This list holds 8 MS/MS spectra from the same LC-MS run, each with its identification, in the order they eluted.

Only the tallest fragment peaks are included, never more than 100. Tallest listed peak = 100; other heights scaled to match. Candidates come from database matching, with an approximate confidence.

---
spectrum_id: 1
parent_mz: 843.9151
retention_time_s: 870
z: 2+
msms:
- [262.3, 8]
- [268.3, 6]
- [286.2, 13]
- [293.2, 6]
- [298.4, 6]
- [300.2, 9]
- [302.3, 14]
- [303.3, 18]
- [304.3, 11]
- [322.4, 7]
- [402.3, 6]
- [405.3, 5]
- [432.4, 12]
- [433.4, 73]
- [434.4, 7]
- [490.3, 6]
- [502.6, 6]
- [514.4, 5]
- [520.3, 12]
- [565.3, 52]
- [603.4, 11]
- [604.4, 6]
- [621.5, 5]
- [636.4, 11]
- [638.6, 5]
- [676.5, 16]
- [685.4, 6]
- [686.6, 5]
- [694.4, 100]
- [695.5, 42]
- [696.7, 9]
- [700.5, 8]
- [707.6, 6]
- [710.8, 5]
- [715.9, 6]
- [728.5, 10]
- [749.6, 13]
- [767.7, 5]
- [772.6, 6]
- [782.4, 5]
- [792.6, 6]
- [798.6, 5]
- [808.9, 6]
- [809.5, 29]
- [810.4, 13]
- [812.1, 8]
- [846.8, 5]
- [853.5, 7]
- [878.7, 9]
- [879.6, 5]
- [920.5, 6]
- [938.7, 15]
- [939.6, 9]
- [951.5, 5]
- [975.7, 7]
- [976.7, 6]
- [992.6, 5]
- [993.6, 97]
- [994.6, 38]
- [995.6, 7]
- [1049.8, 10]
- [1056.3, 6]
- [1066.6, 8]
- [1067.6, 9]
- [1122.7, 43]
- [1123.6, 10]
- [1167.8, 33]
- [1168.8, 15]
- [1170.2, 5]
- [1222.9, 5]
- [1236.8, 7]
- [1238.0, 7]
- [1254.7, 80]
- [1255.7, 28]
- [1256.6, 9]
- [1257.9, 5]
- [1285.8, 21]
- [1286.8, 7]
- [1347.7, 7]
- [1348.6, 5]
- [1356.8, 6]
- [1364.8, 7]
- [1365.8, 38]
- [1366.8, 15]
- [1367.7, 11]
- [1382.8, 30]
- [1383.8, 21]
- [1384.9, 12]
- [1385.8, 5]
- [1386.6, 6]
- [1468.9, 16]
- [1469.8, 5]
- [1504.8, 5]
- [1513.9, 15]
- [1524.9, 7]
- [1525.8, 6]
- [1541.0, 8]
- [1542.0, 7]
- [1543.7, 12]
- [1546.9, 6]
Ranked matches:
1) [iTRAQ8plex]-QSTQEDEYVQR [almost certain, 99%]
Calculated monoisotopic mass: 1685.8163 Da; Observed mass: 1685.816 Da
Fragment assignments: 303.3 y2 +QR, 402.3 y3 +V, 565.3 y4 +Y, 694.4 y5 +E, 809.5 y6 +D, 938.7 y7 +E, 1066.6 y8 +Q, 1167.8 y9 +T, 1254.7 y10 +S, 433.4 b1 +[iTRAQ8plex]-Q, 520.3 b2 +S, 621.5 b3 +T, 749.6 b4 +Q, 878.7 b5 +E, 993.6 b6 +D, 1122.7 b7 +E, 1285.8 b8 +Y, 286.2 y2-17, 676.5 y5-18, 792.6 y6-17, 920.5 y7-18, 603.4 b3-18, 975.7 b6-18, 1356.8 a9, 434.4 b1 13C, 695.5 y5 13C, 810.4 y6 13C, 879.6 b5 13C, 939.6 y7 13C, 994.6 b6 13C, 1123.6 b7 13C, 1168.8 y9 13C, 1255.7 y10 13C, 1286.8 b8 13C

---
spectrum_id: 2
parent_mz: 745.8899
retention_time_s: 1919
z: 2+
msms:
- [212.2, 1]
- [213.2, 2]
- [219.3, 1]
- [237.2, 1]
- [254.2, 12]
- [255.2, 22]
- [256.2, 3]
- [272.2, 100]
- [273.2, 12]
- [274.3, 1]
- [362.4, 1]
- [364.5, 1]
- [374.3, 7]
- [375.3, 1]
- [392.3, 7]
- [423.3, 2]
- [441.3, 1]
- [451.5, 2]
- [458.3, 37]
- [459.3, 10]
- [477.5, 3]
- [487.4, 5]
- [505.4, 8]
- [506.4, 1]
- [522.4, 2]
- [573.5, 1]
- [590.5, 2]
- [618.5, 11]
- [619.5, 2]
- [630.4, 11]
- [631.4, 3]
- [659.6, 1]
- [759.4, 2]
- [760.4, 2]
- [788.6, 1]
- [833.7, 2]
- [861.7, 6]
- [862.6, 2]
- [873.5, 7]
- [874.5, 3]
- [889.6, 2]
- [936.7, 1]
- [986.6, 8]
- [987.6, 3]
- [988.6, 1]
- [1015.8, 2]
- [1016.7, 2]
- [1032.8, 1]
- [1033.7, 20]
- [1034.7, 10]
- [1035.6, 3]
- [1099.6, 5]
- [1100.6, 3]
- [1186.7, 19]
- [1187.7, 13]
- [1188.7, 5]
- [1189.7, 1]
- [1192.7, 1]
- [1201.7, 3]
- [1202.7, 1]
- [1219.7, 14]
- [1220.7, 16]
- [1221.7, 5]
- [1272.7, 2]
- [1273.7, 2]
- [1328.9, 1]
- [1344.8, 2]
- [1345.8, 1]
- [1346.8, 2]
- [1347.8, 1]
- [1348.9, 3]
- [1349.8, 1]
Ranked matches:
1) [iTRAQ8plex]-SLLNEGDGEPR [almost certain, 99%]
Calculated monoisotopic mass: 1489.7679 Da; Observed mass: 1489.765 Da
Fragment assignments: 272.2 y2 +PR, 458.3 y4 +GE, 630.4 y6 +GD, 759.4 y7 +E, 873.5 y8 +N, 986.6 y9 +L, 1099.6 y10 +L, 392.3 b1 +[iTRAQ8plex]-S, 505.4 b2 +L, 618.5 b3 +L, 861.7 b5 +NE, 1033.7 b7 +GD, 1219.7 b9 +GE, 254.2 y2-18, 255.2 y2-17, 487.4 b2-18, 1201.7 b9-18, 477.5 a2, 590.5 a3, 459.3 y4 13C, 506.4 b2 13C, 619.5 b3 13C, 631.4 y6 13C, 862.6 b5 13C, 874.5 y8 13C, 987.6 y9 13C, 1034.7 b7 13C, 1100.6 y10 13C

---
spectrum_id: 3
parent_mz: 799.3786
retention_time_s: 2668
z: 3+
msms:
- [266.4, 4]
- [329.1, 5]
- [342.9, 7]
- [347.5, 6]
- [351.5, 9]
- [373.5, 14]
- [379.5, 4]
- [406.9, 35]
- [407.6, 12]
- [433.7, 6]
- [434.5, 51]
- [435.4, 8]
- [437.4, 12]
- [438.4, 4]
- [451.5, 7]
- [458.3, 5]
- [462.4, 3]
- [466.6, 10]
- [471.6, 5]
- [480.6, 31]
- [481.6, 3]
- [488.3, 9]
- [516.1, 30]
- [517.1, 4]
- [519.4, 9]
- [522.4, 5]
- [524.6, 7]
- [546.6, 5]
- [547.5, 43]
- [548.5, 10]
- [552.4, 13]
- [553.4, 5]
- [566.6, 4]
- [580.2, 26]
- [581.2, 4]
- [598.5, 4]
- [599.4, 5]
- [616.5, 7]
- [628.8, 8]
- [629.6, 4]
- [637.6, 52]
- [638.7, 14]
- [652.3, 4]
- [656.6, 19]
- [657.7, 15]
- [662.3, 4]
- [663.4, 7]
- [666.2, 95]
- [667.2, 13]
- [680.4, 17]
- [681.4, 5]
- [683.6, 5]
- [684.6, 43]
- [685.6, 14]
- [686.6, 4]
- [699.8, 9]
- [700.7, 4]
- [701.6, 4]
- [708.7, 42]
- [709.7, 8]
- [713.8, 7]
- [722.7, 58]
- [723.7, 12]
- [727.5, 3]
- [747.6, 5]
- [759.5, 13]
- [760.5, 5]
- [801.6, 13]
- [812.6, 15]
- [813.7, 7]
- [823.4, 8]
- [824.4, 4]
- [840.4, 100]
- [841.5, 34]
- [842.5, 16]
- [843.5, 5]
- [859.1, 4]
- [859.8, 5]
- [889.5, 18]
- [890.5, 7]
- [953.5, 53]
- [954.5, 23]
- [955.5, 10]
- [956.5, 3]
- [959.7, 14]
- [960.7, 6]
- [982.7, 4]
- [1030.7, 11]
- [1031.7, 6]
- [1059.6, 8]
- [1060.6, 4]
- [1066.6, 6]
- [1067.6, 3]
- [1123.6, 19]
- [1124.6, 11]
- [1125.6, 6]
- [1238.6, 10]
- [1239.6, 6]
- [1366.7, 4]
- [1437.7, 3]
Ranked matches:
1) [iTRAQ8plex]-ELHQFAQDGLIC[Carbamidomethyl]QDM[Oxidation]DR [almost certain, 99%]
Calculated monoisotopic mass: 2395.1203 Da; Observed mass: 2395.114 Da
Fragment assignments: 437.4 y3 +M[Oxidation]DR, 552.4 y4 +D, 680.4 y5 +Q, 840.4 y6 +C[Carbamidomethyl], 953.5 y7 +I, 1066.6 y8 +L, 1123.6 y9 +G, 1238.6 y10 +D, 1366.7 y11 +Q, 1437.7 y12 +A, 434.5 b1 +[iTRAQ8plex]-E, 547.5 b2 +L, 684.6 b3 +H, 342.9 b3^2, 812.6 b4 +Q, 406.9 b4^2, 959.7 b5 +F, 480.6 b5^2, 1030.7 b6 +A, 516.1 b6^2, 580.2 b7^2 +Q, 637.6 b8^2 +D, 666.2 b9^2 +G, 722.7 b10^2 +L, 859.1 b12^2 +IC[Carbamidomethyl], 823.4 y6-17, 519.4 a2, 656.6 a3, 435.4 b1 13C, 438.4 y3 13C, 548.5 b2 13C, 681.4 y5 13C, 685.6 b3 13C, 813.7 b4 13C, 824.4 y6-17 13C, 841.5 y6 13C, 954.5 y7 13C, 960.7 b5 13C, 1031.7 b6 13C, 1067.6 y8 13C, 1124.6 y9 13C, 1239.6 y10 13C

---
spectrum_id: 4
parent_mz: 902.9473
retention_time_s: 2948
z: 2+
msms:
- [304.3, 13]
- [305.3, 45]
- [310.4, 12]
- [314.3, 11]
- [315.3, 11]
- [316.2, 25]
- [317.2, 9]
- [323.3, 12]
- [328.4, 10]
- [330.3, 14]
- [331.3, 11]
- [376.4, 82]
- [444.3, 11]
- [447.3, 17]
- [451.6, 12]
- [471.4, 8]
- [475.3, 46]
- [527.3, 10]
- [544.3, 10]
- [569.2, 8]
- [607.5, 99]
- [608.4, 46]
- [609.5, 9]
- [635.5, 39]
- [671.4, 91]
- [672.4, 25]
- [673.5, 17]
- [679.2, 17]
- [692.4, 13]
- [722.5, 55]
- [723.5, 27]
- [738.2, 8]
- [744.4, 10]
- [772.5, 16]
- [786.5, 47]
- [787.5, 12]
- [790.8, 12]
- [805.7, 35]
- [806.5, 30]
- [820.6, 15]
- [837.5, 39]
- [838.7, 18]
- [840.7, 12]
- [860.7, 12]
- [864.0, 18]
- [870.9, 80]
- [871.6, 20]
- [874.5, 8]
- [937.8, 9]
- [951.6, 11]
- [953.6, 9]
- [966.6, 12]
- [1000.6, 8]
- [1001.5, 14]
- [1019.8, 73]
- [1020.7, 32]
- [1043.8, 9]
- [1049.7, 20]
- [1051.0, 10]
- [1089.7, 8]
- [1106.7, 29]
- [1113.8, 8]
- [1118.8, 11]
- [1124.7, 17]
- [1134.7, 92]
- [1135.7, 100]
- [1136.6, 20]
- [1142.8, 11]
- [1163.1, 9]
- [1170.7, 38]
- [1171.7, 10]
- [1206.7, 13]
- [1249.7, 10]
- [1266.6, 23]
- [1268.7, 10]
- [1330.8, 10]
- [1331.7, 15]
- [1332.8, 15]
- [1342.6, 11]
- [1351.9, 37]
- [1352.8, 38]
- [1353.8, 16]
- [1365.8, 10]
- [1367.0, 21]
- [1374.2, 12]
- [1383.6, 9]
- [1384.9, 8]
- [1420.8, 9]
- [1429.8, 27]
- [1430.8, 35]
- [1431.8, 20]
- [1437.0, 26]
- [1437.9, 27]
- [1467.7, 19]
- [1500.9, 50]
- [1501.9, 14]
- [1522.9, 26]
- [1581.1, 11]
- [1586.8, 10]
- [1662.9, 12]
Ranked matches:
1) [iTRAQ8plex]-AVC[Carbamidomethyl]GLVDDYSM[Oxidation]VR [almost certain, 99%]
Calculated monoisotopic mass: 1803.8802 Da; Observed mass: 1803.880 Da
Fragment assignments: 671.4 y5, 786.5 y6 +D, 451.6 y7^2 +D, 1000.6 y8 +V, 1113.8 y9 +L, 1170.7 y10 +G, 1330.8 y11 +C[Carbamidomethyl], 1429.8 y12 +V, 376.4 b1 +[iTRAQ8plex]-A, 635.5 b3 +VC[Carbamidomethyl], 692.4 b4 +G, 805.7 b5 +L, 1019.8 b7 +VD, 1134.7 b8 +D, 1384.9 b10 +YS, 607.5 a3, 1106.7 a8, 672.4 y5 13C, 787.5 y6 13C, 1020.7 b7 13C, 1171.7 y10 13C

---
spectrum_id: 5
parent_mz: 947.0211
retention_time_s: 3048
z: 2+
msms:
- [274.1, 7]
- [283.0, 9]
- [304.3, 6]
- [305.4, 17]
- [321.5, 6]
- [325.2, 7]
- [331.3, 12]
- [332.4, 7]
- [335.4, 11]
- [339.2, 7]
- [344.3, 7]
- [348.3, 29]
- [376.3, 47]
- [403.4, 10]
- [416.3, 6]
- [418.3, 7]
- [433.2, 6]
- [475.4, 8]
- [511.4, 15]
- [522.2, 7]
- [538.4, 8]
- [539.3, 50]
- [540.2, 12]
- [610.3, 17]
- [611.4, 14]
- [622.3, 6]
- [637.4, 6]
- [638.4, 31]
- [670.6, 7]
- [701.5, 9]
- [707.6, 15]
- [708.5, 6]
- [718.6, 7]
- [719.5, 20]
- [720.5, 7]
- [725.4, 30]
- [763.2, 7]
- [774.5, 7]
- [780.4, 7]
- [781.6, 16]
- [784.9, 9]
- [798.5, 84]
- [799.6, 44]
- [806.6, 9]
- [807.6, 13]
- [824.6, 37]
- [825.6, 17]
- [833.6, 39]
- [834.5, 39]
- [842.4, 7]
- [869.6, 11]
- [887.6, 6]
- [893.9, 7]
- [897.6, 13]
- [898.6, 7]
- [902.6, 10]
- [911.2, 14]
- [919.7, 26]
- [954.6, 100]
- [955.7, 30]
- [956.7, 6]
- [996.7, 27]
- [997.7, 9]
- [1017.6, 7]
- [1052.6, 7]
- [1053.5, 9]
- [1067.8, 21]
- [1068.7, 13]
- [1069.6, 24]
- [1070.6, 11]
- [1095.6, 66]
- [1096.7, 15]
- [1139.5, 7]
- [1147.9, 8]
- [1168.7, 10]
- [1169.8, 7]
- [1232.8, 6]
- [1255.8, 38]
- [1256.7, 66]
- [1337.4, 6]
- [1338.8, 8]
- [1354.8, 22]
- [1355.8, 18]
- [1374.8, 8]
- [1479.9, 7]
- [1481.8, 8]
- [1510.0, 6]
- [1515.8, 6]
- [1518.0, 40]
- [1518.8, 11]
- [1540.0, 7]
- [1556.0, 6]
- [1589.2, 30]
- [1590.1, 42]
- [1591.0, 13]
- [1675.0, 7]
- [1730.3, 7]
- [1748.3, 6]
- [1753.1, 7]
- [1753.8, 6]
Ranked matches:
1) [iTRAQ8plex]-AYVSVDGVPQGILDR [almost certain, 99%]
Calculated monoisotopic mass: 1892.0310 Da; Observed mass: 1892.028 Da
Fragment assignments: 403.4 y3 +LDR, 701.5 y6 +QGI, 798.5 y7 +P, 897.6 y8 +V, 954.6 y9 +G, 1069.6 y10 +D, 1168.7 y11 +V, 1255.8 y12 +S, 1354.8 y13 +V, 1518.0 y14 +Y, 376.3 b1 +[iTRAQ8plex]-A, 539.3 b2 +Y, 638.4 b3 +V, 725.4 b4 +S, 824.6 b5 +V, 996.7 b7 +DG, 1095.6 b8 +V, 1052.6 y10-17, 707.6 b4-18, 806.6 b5-18, 348.3 a1, 511.4 a2, 610.3 a3, 540.2 b2 13C, 708.5 b4-18 13C, 799.6 y7 13C, 825.6 b5 13C, 898.6 y8 13C, 955.7 y9 13C, 997.7 b7 13C, 1070.6 y10 13C, 1096.7 b8 13C, 1169.8 y11 13C, 1355.8 y13 13C, 1518.8 y14 13C

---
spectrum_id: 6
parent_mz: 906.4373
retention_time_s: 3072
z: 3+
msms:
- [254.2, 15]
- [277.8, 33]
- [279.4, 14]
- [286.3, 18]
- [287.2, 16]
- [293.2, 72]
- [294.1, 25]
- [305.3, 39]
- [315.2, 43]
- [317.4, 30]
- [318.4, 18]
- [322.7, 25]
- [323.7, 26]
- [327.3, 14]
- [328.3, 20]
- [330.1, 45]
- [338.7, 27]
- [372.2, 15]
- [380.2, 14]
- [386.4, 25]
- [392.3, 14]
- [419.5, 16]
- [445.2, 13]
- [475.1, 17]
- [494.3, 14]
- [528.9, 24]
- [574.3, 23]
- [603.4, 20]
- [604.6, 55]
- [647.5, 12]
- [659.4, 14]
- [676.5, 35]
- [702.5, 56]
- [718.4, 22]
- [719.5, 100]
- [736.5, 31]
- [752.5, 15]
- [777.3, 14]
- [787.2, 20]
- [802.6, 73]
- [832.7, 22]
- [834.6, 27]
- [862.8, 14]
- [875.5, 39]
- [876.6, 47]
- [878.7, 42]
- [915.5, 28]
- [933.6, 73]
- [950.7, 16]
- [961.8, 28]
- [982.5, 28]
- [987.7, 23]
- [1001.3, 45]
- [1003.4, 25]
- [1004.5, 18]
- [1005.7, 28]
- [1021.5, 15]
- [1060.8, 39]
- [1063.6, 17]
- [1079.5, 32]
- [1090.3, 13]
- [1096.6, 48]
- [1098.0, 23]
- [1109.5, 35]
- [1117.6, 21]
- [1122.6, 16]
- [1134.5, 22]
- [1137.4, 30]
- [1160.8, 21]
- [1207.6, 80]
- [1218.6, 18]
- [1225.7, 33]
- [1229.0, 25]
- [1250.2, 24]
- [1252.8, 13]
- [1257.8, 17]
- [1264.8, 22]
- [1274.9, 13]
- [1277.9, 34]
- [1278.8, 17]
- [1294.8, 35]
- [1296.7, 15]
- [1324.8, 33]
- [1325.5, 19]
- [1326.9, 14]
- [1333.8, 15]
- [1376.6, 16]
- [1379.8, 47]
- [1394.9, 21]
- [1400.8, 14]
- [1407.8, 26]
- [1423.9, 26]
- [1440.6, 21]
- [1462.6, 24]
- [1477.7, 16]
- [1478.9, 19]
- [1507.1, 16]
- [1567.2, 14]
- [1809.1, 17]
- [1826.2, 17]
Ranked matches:
1) [iTRAQ8plex]-NNADTLYEVVC[Carbamidomethyl]LESESERER [almost certain, 99%]
Calculated monoisotopic mass: 2716.2917 Da; Observed mass: 2716.290 Da
Fragment assignments: 676.5 y5, 1021.5 y8 +ESE, 1294.8 y10 +C[Carbamidomethyl]L, 419.5 b1 +[iTRAQ8plex]-N, 604.6 b3 +NA, 719.5 b4 +D, 933.6 b6 +TL, 1096.6 b7 +Y, 1225.7 b8 +E, 1324.8 b9 +V, 1423.9 b10 +V, 1207.6 b18^2, 286.3 y2-18, 1117.6 y9-17, 702.5 b4-17, 915.5 b6-18, 802.6 b5-18 or y13-18^2

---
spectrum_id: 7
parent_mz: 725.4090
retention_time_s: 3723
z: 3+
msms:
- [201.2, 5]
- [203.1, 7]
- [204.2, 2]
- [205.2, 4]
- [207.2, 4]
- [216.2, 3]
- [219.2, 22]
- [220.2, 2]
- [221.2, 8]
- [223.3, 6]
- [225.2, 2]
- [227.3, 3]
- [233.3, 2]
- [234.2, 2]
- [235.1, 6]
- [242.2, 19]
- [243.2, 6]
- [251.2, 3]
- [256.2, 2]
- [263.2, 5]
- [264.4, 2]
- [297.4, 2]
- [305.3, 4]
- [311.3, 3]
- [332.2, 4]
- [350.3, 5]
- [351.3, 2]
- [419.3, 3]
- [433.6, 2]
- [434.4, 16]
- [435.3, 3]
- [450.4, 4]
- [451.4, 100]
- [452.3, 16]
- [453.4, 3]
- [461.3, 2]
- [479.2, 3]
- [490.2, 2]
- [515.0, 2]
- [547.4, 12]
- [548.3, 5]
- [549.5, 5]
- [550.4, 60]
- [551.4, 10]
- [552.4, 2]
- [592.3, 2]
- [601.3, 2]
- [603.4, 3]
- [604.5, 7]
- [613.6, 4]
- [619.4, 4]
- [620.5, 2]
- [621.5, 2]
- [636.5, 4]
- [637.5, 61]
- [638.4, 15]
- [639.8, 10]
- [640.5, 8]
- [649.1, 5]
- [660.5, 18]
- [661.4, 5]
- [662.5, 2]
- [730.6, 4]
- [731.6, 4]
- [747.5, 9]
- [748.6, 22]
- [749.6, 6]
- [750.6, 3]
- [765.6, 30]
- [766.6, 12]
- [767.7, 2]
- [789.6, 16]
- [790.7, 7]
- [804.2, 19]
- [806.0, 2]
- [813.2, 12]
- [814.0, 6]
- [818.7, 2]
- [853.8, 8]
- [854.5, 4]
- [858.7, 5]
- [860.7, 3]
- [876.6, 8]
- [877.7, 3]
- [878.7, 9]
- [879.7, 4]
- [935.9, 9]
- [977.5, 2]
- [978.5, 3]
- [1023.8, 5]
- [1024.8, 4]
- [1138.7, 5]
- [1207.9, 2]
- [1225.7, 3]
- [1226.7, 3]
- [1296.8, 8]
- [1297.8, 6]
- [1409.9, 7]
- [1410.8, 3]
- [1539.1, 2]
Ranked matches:
1) [iTRAQ8plex]-ELLESFDSALQSVK[iTRAQ8plex] [almost certain, 99%]
Calculated monoisotopic mass: 2173.2092 Da; Observed mass: 2173.205 Da
Fragment assignments: 451.4 y1 +K[iTRAQ8plex], 550.4 y2 +V, 637.5 y3 +S, 765.6 y4 +Q, 878.7 y5 +L, 547.4 b2 +[iTRAQ8plex]-EL, 660.5 b3 +L, 789.6 b4 +E, 876.6 b5 +S, 1138.7 b7 +FD, 1225.7 b8 +S, 613.6 b8^2, 1296.8 b9 +A, 649.1 b9^2, 1409.9 b10 +L, 813.2 b12^2 +QS, 747.5 y4-18, 748.6 y4-17, 860.7 y5-18, 858.7 b5-18, 639.8 b9-18^2, 804.2 b12-18^2, 434.4 b1 or y1-17, 452.3 y1 13C, 548.3 b2 13C, 551.4 y2 13C, 638.4 y3 13C, 661.4 b3 13C, 749.6 y4-17 13C, 766.6 y4 13C, 790.7 b4 13C, 877.7 b5 13C, 879.7 y5 13C, 1226.7 b8 13C, 1297.8 b9 13C, 1410.8 b10 13C

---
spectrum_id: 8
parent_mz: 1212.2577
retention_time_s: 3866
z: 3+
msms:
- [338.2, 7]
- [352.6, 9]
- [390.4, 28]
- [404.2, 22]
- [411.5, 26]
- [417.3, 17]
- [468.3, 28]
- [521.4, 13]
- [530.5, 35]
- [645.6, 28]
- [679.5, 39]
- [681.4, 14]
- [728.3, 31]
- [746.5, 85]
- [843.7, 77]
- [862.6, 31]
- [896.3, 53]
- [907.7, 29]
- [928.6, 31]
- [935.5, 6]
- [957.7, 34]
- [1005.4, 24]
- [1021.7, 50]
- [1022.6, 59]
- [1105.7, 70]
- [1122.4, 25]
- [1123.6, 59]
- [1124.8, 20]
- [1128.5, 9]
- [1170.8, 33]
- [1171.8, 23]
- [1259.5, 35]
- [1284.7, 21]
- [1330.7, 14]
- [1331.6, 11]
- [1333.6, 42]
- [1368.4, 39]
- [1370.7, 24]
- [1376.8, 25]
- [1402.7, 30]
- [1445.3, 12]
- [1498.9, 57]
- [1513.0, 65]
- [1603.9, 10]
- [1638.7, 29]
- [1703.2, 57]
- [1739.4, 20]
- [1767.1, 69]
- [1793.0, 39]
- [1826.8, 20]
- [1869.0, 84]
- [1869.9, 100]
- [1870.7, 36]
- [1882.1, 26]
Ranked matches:
1) [iTRAQ8plex]-VQM[Oxidation]LDYVISSFYPEIQAAHTC[Carbamidomethyl]DTDNIQR [highly likely, 90%]
Calculated monoisotopic mass: 3633.7386 Da; Observed mass: 3633.751 Da
Fragment assignments: 530.5 y4, 645.6 y5 +D, 746.5 y6 +T, 1021.7 y8 +C[Carbamidomethyl]D, 1259.5 y10 +HT, 1330.7 y11 +A, 1869.0 y16, 679.5 b3 +[iTRAQ8plex]-VQM[Oxidation], 907.7 b5 +LD, 1603.9 b11, 1767.1 b12 +Y, 1445.3 b22^2, 1331.6 y11 13C, 1869.9 y16 13C

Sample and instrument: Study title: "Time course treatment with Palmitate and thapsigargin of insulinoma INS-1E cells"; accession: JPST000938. Sample species: Rattus rattus. The sample: material: INS-1E insulinoma cells; strain: INS-1E. Proteins were cut into peptides with trypsin. Acquisition: CID on LTQ Orbitrap Velos. Fragment masses are of low resolution, good to about 0.5 m/z.